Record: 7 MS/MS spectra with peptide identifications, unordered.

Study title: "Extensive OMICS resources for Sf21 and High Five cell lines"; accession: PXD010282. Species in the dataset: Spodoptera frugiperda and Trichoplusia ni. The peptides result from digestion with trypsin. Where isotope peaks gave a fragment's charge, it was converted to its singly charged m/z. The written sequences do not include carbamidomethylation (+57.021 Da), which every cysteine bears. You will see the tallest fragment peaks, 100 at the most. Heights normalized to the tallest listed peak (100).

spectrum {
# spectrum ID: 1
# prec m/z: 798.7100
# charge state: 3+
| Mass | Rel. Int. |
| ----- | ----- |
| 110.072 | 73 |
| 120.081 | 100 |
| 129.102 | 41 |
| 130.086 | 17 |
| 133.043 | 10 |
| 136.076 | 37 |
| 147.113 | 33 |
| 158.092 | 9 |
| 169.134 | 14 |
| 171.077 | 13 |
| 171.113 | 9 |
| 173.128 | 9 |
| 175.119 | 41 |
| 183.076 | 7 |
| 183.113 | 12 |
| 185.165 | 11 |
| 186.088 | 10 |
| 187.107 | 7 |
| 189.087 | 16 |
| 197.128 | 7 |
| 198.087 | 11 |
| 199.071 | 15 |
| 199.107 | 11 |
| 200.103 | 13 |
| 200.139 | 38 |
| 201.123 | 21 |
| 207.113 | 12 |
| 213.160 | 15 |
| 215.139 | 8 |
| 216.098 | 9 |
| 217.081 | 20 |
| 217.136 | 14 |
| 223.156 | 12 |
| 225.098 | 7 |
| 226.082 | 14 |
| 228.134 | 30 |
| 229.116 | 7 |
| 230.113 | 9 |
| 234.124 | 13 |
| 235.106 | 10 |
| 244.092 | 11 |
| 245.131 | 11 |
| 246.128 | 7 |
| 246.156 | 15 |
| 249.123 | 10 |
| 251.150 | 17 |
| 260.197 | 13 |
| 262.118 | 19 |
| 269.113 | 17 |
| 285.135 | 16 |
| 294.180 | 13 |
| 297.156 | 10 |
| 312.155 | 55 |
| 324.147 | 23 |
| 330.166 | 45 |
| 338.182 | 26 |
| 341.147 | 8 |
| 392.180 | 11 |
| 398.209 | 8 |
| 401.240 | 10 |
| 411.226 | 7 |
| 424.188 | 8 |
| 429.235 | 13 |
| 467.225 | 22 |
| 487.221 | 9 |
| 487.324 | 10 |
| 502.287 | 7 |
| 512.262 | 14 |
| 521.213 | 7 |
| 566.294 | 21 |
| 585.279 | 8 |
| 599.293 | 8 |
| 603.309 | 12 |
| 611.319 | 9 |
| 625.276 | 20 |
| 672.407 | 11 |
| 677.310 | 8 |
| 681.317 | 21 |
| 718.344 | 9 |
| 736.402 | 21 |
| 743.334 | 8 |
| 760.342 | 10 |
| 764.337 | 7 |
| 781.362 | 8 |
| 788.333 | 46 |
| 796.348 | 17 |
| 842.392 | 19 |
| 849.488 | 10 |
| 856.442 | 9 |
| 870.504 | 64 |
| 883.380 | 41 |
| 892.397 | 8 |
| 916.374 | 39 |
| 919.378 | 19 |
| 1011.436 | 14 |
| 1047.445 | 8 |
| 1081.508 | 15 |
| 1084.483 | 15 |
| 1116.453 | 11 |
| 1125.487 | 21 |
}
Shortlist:
* HWTEAYMQSFNEPTGQGAVIK (99%)
Mods: none | Mass error: -1.2 ppm | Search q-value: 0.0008
Explained peaks:
| m/z | ion |
|---|---|
| 147.113 | y1 |
| 260.197 | y2 |
| 487.324 | y5 |
| 672.407 | y7 |
| 870.504 | y9 |
| 324.147 | b2 |
| 625.276 | b5 |
| 788.333 | b6 |
| 919.378 | b7 |
| 1047.445 | b8 |
| 129.102 | y1-H2O |
| 130.086 | y1-NH3 |
| 1116.453 | b9-H2O |
| 760.342 | a6 |
| 228.134 | internal GAV |
| 341.147 | internal NEP |
| 110.072 | immonium H |
| 120.081 | immonium F |
| 136.076 | immonium Y |

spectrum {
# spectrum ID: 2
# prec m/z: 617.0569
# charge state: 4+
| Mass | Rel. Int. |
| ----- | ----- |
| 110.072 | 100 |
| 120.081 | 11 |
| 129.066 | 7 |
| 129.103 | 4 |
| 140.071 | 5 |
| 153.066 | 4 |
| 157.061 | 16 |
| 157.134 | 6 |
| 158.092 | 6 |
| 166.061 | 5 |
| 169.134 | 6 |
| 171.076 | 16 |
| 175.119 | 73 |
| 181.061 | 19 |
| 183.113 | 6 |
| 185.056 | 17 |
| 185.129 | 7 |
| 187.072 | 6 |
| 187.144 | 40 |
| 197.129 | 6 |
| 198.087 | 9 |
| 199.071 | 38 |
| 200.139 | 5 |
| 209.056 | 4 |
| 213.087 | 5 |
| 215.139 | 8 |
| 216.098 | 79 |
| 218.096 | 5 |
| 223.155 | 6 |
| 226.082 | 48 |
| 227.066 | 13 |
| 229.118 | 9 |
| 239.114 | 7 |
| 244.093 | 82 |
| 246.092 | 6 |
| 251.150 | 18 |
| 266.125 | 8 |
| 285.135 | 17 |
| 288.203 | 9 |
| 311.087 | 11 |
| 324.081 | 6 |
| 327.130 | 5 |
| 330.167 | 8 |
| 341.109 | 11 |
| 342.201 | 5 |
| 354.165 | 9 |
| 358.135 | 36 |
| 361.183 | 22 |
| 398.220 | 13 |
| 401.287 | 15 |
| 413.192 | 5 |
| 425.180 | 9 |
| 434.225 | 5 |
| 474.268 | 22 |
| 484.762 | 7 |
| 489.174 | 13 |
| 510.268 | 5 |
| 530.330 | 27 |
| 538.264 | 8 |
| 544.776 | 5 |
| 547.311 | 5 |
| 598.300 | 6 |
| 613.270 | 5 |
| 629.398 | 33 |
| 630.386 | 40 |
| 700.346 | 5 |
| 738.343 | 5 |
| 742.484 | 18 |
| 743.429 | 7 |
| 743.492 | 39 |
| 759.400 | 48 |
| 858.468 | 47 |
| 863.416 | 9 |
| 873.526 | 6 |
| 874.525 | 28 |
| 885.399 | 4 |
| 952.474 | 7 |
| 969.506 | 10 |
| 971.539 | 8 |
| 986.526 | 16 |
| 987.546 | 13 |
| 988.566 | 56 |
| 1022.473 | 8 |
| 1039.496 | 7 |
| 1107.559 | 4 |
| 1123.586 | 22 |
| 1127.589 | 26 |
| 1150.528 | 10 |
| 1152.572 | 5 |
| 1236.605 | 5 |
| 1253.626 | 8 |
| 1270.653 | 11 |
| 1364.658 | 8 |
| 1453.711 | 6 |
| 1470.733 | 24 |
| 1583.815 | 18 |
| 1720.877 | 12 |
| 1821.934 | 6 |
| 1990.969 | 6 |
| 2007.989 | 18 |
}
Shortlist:
* NETLDATHLAEFHQVEGVIADR (99%)
Mods: none | Mass error: +0.1 ppm | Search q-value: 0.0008
Explained peaks:
| m/z | ion |
|---|---|
| 175.119 | y1 |
| 361.183 | y3 |
| 474.268 | y4 |
| 759.400 | y7 |
| 858.468 | y8 |
| 986.526 | y9 |
| 1123.586 | y10 |
| 1270.653 | y11 |
| 700.346 | y12 2+ |
| 1470.733 | y13 |
| 1583.815 | y14 |
| 1720.877 | y15 |
| 1821.934 | y16 |
| 2007.989 | y18 |
| 244.093 | b2 |
| 158.092 | y1-NH3 |
| 969.506 | y9-NH3 |
| 484.762 | y9-H2O 2+ |
| 1253.626 | y11-NH3 |
| 1453.711 | y13-NH3 |
| 1990.969 | y18-NH3 |
| 226.082 | b2-H2O |
| 227.066 | b2-NH3 |
| 327.130 | b3-H2O |
| 216.098 | a2 |
| 157.134 | internal LA-CO |
| 185.129 | internal LA |
| 187.072 | internal DA |
| 187.144 | internal TL-CO |
| 197.129 | internal TL-H2O |
| 215.139 | internal TL |
| 223.155 | internal HL-CO |
| 229.118 | internal LD |
| 239.114 | internal TH |
| 251.150 | internal HL |
| 266.125 | internal HQ |
| 285.135 | internal FH |
| 330.167 | internal TLD |
| 413.192 | internal FHQ |
| 425.180 | internal DATH |
| 110.072 | immonium H |
| 120.081 | immonium F |

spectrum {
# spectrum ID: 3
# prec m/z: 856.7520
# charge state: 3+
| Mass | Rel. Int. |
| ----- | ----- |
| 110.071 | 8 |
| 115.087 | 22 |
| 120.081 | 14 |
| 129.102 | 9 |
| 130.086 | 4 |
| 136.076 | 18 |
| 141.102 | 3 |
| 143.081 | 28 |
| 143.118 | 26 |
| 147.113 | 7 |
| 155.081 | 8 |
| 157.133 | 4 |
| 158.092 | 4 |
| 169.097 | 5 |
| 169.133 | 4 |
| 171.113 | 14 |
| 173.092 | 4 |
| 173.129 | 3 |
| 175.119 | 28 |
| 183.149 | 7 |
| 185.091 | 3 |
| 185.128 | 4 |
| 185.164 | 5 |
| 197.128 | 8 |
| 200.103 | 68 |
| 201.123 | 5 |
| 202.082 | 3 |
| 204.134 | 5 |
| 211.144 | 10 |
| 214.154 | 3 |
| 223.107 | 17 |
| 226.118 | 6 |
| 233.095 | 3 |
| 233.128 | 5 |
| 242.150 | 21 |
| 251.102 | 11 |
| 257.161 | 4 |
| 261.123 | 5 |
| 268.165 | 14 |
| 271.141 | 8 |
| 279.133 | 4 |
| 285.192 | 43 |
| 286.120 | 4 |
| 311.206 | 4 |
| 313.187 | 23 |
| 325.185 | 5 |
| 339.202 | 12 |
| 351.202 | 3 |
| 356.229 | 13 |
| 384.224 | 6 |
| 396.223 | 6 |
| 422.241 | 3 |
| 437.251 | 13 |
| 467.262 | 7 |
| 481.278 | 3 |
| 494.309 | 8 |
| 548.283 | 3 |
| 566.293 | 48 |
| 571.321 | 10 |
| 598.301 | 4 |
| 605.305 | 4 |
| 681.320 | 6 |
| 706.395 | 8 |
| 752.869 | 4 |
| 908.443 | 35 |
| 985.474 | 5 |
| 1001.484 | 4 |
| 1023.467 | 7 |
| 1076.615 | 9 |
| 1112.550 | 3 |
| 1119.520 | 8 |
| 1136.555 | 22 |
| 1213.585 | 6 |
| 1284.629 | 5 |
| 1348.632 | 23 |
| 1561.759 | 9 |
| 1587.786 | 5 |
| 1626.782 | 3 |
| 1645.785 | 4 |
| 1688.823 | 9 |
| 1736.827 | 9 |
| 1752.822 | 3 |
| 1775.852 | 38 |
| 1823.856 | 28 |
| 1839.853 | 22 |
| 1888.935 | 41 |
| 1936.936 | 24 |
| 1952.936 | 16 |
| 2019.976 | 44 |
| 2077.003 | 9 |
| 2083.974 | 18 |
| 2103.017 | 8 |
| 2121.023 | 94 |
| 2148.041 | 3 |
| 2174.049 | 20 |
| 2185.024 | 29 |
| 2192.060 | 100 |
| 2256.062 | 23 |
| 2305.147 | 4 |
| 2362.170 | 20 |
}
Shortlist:
* AAGLATMISTM(+15.99)RPDIDNIDEYVR (95%)
* AAGLATM(+15.99)ISTMRPDIDNIDEYVR (5%)
Mods: oxidation on M11 | Mass error: -0.7 ppm
Explained peaks (first sequence):
| m/z | ion |
|---|---|
| 175.119 | y1 |
| 437.251 | y3 |
| 566.293 | y4 |
| 681.320 | y5 |
| 908.443 | y7 |
| 1023.467 | y8 |
| 1136.555 | y9 |
| 1348.632 | y11 |
| 752.869 | y12 2+ |
| 1752.822 | y14 |
| 1839.853 | y15 |
| 1952.936 | y16 |
| 2083.974 | y17 |
| 2185.024 | y18 |
| 2256.062 | y19 |
| 1213.585 | y21 2+ |
| 143.081 | b2 |
| 200.103 | b3 |
| 313.187 | b4 |
| 384.224 | b5 |
| 158.092 | y1-NH3 |
| 257.161 | y2-NH3 |
| 548.283 | y4-H2O |
| 1119.520 | y9-NH3 |
| 1688.823 | y14-CH4SO |
| 1775.852 | y15-CH4SO |
| 1888.935 | y16-CH4SO |
| 2019.976 | y17-CH4SO |
| 2121.023 | y18-CH4SO |
| 2192.060 | y19-CH4SO |
| 2305.147 | y20-CH4SO |
| 2362.170 | y21-CH4SO |
| 467.262 | b6-H2O |
| 598.301 | b7-H2O |
| 115.087 | a2 |
| 285.192 | a4 |
| 356.229 | a5 |
| 1284.629 | parent 2+ |
| 242.150 | internal AGL |
| 136.076 | immonium Y |

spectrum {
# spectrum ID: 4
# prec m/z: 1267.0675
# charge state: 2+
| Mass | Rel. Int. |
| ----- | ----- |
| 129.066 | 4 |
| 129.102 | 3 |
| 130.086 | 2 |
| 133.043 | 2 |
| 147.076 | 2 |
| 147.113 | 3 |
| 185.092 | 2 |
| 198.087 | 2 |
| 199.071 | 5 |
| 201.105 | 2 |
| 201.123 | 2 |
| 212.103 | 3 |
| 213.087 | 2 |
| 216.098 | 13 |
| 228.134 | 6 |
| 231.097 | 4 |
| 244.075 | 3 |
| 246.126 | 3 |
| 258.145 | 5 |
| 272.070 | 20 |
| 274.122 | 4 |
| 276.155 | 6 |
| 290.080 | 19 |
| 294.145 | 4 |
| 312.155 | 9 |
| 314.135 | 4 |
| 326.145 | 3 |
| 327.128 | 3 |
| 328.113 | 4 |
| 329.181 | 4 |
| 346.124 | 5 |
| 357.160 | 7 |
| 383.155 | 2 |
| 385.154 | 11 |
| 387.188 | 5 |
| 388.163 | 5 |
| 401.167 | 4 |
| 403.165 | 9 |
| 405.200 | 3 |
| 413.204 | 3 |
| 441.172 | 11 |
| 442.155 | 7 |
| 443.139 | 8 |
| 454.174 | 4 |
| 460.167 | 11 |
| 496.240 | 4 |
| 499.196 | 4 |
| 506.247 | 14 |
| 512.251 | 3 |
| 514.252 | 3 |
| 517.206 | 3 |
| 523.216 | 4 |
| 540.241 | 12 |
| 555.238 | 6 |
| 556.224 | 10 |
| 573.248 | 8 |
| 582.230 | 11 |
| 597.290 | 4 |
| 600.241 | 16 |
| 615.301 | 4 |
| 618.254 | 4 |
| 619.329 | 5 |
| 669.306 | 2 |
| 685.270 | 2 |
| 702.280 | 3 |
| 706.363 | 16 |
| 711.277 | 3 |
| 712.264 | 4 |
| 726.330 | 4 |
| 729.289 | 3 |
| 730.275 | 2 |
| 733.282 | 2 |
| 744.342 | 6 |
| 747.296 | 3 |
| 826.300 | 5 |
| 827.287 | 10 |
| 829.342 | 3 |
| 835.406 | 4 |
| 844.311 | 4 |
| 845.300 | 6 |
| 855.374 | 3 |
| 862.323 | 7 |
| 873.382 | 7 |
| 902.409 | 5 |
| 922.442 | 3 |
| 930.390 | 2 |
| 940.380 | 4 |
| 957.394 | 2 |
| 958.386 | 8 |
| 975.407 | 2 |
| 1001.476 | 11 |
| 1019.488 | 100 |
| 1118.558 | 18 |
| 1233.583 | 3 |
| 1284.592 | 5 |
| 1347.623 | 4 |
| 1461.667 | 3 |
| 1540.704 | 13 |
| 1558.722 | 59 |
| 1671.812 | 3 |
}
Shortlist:
* ECLNTEDIPNNDVPSESLTEEK (99%)
Mods: only the fixed ones | Mass error: +1.2 ppm | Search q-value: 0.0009
Explained peaks:
| m/z | ion |
|---|---|
| 147.113 | y1 |
| 276.155 | y2 |
| 405.200 | y3 |
| 506.247 | y4 |
| 619.329 | y5 |
| 706.363 | y6 |
| 835.406 | y7 |
| 922.442 | y8 |
| 1019.488 | y9 |
| 1118.558 | y10 |
| 1233.583 | y11 |
| 1347.623 | y12 |
| 1461.667 | y13 |
| 1558.722 | y14 |
| 1671.812 | y15 |
| 290.080 | b2 |
| 403.165 | b3 |
| 517.206 | b4 |
| 618.254 | b5 |
| 747.296 | b6 |
| 862.323 | b7 |
| 975.407 | b8 |
| 129.102 | y1-H2O |
| 130.086 | y1-NH3 |
| 258.145 | y2-H2O |
| 387.188 | y3-H2O |
| 1001.476 | y9-H2O |
| 1540.704 | y14-H2O |
| 272.070 | b2-H2O |
| 385.154 | b3-H2O |
| 499.196 | b4-H2O |
| 600.241 | b5-H2O |
| 729.289 | b6-H2O |
| 730.275 | b6-NH3 |
| 844.311 | b7-H2O |
| 845.300 | b7-NH3 |
| 957.394 | b8-H2O |
| 958.386 | b8-NH3 |
| 185.092 | internal PS |
| 198.087 | internal NT-H2O |
| 201.123 | internal SL |
| 212.103 | internal PN |
| 213.087 | internal TE-H2O |
| 216.098 | internal NT |
| 228.134 | internal LN |
| 231.097 | internal TE |
| 246.126 | internal CL-CO |
| 274.122 | internal CL |
| 312.155 | internal DVP |
| 314.135 | internal PSE |
| 326.145 | internal PNN |
| 328.113 | internal TED-H2O |
| 329.181 | internal LNT |
| 346.124 | internal TED |
| 388.163 | internal CLN |
| 401.167 | internal PSES |
| 413.204 | internal VPSE |
| 441.172 | internal PNND |
| 460.167 | internal NTED |
| 514.252 | internal PSESL |
| 540.241 | internal PNNDV |
| 615.301 | internal PSESLT |
| 133.043 | immonium C(cam) |

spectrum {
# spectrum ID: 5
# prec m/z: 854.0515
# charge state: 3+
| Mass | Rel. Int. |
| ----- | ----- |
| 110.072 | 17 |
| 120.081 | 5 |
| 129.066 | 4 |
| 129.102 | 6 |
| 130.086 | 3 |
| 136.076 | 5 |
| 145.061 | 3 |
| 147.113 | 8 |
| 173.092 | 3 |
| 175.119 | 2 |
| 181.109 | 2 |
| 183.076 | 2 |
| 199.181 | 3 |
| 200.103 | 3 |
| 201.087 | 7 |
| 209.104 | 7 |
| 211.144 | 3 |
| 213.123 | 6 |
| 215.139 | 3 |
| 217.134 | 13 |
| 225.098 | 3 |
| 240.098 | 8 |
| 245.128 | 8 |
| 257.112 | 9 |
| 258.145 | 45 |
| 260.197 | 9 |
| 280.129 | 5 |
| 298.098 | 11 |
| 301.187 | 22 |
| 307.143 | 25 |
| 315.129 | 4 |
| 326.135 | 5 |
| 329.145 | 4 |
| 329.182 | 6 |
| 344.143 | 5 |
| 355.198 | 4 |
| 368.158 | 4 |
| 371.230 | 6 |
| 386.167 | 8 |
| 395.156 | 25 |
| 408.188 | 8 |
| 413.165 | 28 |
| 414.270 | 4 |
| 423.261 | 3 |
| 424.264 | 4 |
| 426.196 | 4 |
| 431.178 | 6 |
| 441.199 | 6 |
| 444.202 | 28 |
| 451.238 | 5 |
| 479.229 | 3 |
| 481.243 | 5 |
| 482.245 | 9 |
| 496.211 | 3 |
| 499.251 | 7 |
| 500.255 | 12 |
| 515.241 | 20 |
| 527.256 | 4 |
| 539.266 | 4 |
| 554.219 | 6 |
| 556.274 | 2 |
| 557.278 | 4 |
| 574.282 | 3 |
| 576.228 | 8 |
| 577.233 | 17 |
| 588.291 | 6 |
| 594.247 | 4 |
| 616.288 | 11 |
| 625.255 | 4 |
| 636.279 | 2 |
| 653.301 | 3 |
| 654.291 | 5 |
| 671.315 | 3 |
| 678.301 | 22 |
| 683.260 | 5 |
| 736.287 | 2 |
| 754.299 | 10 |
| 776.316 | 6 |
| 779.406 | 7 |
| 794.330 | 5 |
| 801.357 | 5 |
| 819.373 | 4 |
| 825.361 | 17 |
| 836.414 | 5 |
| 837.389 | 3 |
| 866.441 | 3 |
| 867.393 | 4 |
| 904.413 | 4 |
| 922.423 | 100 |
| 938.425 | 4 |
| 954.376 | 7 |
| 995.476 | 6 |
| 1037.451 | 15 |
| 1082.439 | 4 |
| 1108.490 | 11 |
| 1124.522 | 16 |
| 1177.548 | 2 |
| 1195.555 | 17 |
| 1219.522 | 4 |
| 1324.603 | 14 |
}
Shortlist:
* SGLLAEAHSEEAEQADPFYAHCK (99%)
Mods: only the fixed ones | Mass error: -0.4 ppm | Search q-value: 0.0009
Explained peaks:
| m/z | ion |
|---|---|
| 147.113 | y1 |
| 307.143 | y2 |
| 444.202 | y3 |
| 515.241 | y4 |
| 678.301 | y5 |
| 922.423 | y7 |
| 1037.451 | y8 |
| 1108.490 | y9 |
| 145.061 | b2 |
| 258.145 | b3 |
| 371.230 | b4 |
| 779.406 | b8 |
| 866.441 | b9 |
| 995.476 | b10 |
| 1124.522 | b11 |
| 1195.555 | b12 |
| 1324.603 | b13 |
| 129.102 | y1-H2O |
| 130.086 | y1-NH3 |
| 1219.522 | y10-NH3 |
| 1177.548 | b12-H2O |
| 173.092 | internal AE-CO |
| 181.109 | internal AH-CO |
| 183.076 | internal AE-H2O |
| 200.103 | internal QA |
| 201.087 | internal AE |
| 209.104 | internal AH |
| 217.134 | internal PF-CO |
| 225.098 | internal HS |
| 245.128 | internal PF |
| 298.098 | internal HC |
| 315.129 | internal QAD |
| 329.145 | internal AEQ |
| 479.229 | internal PFYA |
| 616.288 | internal PFYAH |
| 776.316 | internal PFYAHC |
| 110.072 | immonium H |
| 120.081 | immonium F |
| 136.076 | immonium Y |

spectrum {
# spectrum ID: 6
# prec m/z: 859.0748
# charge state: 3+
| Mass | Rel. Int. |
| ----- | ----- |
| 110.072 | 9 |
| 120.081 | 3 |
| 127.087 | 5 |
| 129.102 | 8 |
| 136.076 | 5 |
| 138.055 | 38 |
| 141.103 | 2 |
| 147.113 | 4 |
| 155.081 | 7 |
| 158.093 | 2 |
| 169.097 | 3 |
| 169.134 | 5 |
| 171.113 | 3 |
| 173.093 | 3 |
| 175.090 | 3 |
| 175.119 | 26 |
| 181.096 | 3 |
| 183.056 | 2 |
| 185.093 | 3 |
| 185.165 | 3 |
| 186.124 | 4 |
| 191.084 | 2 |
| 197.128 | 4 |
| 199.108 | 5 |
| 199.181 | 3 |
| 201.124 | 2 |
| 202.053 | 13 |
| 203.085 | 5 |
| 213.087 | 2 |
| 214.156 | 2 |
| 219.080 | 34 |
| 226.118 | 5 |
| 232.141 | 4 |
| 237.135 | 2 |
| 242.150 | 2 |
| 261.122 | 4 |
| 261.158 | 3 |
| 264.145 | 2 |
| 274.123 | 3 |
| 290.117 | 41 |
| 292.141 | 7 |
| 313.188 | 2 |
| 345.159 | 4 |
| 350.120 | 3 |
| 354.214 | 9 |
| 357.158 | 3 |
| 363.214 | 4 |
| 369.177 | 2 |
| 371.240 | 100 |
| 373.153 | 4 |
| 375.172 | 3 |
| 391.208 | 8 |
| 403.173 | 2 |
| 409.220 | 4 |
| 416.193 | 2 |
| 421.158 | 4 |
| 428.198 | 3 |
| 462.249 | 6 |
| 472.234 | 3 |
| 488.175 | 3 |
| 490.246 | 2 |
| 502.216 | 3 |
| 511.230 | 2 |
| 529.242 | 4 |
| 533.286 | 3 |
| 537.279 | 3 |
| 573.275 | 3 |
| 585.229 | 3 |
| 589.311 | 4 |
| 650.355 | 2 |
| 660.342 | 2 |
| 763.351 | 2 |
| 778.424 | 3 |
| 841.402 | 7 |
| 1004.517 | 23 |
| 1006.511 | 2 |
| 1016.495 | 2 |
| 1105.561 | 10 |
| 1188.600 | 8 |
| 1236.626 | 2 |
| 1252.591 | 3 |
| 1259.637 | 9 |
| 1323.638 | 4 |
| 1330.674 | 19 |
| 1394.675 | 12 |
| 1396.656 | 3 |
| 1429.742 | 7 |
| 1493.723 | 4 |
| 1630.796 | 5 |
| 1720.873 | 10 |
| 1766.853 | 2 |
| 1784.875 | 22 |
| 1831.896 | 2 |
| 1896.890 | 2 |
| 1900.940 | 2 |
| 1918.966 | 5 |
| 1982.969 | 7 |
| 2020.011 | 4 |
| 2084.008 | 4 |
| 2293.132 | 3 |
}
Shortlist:
* AM(+15.99)AMATPTPGHVAAM(+15.99)TPEQLQAYR (98%)
Mods: oxidation on M2 and oxidation on M15 | Mass error: -0.1 ppm | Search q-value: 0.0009
Explained peaks:
| m/z | ion |
|---|---|
| 175.119 | y1 |
| 409.220 | y3 |
| 537.279 | y4 |
| 650.355 | y5 |
| 778.424 | y6 |
| 1004.517 | y8 |
| 1105.561 | y9 |
| 1394.675 | y12 |
| 1630.796 | y14 |
| 1784.875 | y16 |
| 1982.969 | y18 |
| 2084.008 | y19 |
| 219.080 | b2 |
| 290.117 | b3 |
| 421.158 | b4 |
| 1252.591 | b13 |
| 158.093 | y1-NH3 |
| 391.208 | y3-H2O |
| 1188.600 | y10-CH4SO |
| 1259.637 | y11-CH4SO |
| 1330.674 | y12-CH4SO |
| 1429.742 | y13-CH4SO |
| 1720.873 | y16-CH4SO |
| 1766.853 | y16-H2O |
| 1918.966 | y18-CH4SO |
| 2293.132 | y22-CH4SO |
| 155.081 | b2-CH4SO |
| 226.118 | b3-CH4SO |
| 357.158 | b4-CH4SO |
| 428.198 | b5-CH4SO |
| 529.242 | b6-CH4SO |
| 191.084 | a2 |
| 242.150 | internal VAA |
| 274.123 | internal AMA |
| 292.141 | internal PGH |
| 313.188 | internal LQA |
| 350.120 | internal M(+15.99)AM |
| 375.172 | internal AMAT |
| 462.249 | internal PGHVA |
| 533.286 | internal PGHVAA |
| 589.311 | internal PTPGHV |
| 110.072 | immonium H |
| 136.076 | immonium Y |

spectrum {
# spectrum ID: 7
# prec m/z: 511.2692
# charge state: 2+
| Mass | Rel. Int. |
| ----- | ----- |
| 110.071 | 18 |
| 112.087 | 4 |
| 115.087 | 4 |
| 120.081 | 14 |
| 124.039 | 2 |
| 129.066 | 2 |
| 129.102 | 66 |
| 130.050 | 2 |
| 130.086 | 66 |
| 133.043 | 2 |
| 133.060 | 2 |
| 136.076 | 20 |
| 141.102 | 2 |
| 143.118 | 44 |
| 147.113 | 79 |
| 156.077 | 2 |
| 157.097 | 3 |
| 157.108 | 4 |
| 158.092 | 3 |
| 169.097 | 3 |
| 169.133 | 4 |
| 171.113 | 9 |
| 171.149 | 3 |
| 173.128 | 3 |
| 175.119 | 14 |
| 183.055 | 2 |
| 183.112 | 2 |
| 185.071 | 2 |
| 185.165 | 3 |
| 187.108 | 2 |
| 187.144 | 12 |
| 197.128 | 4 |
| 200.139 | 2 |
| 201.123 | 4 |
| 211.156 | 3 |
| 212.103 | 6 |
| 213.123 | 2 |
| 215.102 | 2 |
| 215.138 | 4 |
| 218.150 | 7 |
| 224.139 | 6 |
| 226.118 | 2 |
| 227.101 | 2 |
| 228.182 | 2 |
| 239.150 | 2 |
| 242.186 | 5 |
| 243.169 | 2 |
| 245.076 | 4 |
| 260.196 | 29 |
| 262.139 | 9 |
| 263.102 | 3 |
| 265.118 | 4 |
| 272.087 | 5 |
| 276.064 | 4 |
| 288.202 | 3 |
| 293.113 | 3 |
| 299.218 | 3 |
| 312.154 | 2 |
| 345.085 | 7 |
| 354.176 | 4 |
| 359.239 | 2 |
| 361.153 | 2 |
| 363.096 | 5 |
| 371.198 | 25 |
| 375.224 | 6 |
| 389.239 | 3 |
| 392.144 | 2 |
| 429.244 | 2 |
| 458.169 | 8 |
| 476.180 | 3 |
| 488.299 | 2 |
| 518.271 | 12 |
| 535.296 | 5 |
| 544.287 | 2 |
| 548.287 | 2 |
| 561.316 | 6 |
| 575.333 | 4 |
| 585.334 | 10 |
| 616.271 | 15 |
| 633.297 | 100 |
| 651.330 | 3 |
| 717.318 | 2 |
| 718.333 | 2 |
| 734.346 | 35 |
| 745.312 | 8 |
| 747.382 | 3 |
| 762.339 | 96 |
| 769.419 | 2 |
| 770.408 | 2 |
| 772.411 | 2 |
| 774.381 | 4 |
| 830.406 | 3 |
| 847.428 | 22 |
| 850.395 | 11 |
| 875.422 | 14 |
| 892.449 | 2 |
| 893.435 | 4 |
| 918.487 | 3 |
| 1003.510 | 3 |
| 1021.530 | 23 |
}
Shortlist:
* RVDFDELK (99%)
Mods: none | Mass error: -0.2 ppm | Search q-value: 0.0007
Explained peaks:
| m/z | ion |
|---|---|
| 147.113 | y1 |
| 260.196 | y2 |
| 389.239 | y3 |
| 651.330 | y5 |
| 518.271 | b4 |
| 633.297 | b5 |
| 762.339 | b6 |
| 875.422 | b7 |
| 129.102 | y1-H2O |
| 130.086 | y1-NH3 |
| 242.186 | y2-H2O |
| 243.169 | y2-NH3 |
| 239.150 | b2-NH3 |
| 354.176 | b3-NH3 |
| 616.271 | b5-NH3 |
| 745.312 | b6-NH3 |
| 228.182 | a2 |
| 734.346 | a6 |
| 847.428 | a7 |
| 1021.530 | parent |
| 187.108 | internal VD-CO |
| 215.102 | internal VD |
| 245.076 | internal DE |
| 263.102 | internal DF |
| 392.144 | internal FDE |
| 112.087 | immonium R-NH3 |
| 120.081 | immonium F |